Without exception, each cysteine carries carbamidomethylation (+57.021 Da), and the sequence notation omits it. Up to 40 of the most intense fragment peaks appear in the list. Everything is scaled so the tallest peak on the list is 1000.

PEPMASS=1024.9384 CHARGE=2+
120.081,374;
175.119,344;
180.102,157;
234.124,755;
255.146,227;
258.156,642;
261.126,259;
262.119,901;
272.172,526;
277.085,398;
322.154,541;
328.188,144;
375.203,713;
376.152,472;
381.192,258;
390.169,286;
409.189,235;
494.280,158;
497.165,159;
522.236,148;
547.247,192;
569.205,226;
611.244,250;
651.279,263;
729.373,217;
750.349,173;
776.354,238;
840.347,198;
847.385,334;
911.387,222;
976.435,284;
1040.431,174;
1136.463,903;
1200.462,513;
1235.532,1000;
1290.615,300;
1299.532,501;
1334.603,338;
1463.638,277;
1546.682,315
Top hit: NFIM(ox)EVVCEATQSSDM(ox)R
Confidence: 99%
Alternative assignments: none found
Modified residues: oxidation on M4 and oxidation on M16 | Theoretical neutral mass: 2047.8649 Da | Share of listed intensity explained: 81% | Bond coverage: 12 of 16
What each peak is:
175.119 y1
322.154 y2
611.244 y5
840.347 y7
911.387 y8
1040.431 y9
1200.462 y10
1299.532 y11
262.119 b2
375.203 b3
522.236 b4
651.279 b5
750.349 b6
258.156 y2-CH4SO
547.247 y5-CH4SO
776.354 y7-CH4SO
847.385 y8-CH4SO
976.435 y9-CH4SO
1136.463 y10-CH4SO
1235.532 y11-CH4SO
1334.603 y12-CH4SO
1463.638 y13-CH4SO
234.124 a2
261.126 internal IM(ox)
277.085 internal M(ox)E
328.188 internal EVV
376.152 internal M(ox)EV
390.169 internal IM(ox)E
120.081 F immonium

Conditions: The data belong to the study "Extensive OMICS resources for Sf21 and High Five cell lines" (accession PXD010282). Organisms in this study: Spodoptera frugiperda and Trichoplusia ni. Recorded for this sample: strain: Sf21; material: cells; extract: tryptic peptides, high pH reversed-phase prefractionated; method: MaxQuant Andromeda peak list, HCD FTMS. Digestion: trypsin. Peaks come from MaxQuant's processed lists, in which most multiply charged fragments are given as 1+.